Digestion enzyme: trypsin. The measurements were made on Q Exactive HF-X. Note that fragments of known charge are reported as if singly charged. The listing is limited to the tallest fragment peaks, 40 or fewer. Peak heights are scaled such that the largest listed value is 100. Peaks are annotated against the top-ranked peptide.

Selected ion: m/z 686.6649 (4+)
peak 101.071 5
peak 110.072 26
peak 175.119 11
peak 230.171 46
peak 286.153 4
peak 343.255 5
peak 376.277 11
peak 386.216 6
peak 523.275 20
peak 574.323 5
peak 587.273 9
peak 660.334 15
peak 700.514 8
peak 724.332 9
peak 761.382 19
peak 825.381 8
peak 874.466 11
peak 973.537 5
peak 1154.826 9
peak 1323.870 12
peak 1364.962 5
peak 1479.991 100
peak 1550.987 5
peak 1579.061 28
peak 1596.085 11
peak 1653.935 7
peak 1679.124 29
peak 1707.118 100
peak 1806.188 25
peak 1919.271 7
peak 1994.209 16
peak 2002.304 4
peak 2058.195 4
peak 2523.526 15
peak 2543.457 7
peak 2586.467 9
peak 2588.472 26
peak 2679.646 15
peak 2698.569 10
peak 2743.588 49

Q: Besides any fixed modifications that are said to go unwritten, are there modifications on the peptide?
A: Yes; a TMT 6/10/11-plex tag on the N-terminus, a TMT 6/10/11-plex tag on K2, a TMT 6/10/11-plex tag on K4 and oxidation on M15.

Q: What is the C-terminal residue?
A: That is arginine (R).

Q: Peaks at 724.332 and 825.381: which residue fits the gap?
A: A difference of 101.049 is observed; it matches threonine (T), residue mass 101.048.

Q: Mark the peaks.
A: y1 +R 175.119, y4 +HM(ox)Q 587.273, y5 +H 724.332, y6 +T 825.381, b1 +(tmt)-L 343.255, b2 +K(tmt) 700.514, b4 +PK(tmt) 1154.826, b6 +PI 1364.962, b7 +D 1479.991, b8 +V 1579.061, b9 +Q 1707.118, b10 +V 1806.188, b11 +I 1919.271, y2-NH3 286.153, y3-CH4SO 386.216, y4-CH4SO 523.275, y5-CH4SO 660.334, y6-CH4SO 761.382, y7-CH4SO 874.466, y8-CH4SO 973.537, b12-H2O 2002.304, a9 1679.124, imm Q 101.071, imm H 110.072, tag ion 230.171

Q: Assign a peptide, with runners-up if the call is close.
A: (tmt)-LK(tmt)PK(tmt)PIDVQVITHHM(ox)QR
Assignment confidence: 0.99

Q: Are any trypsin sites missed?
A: Zero missed sites.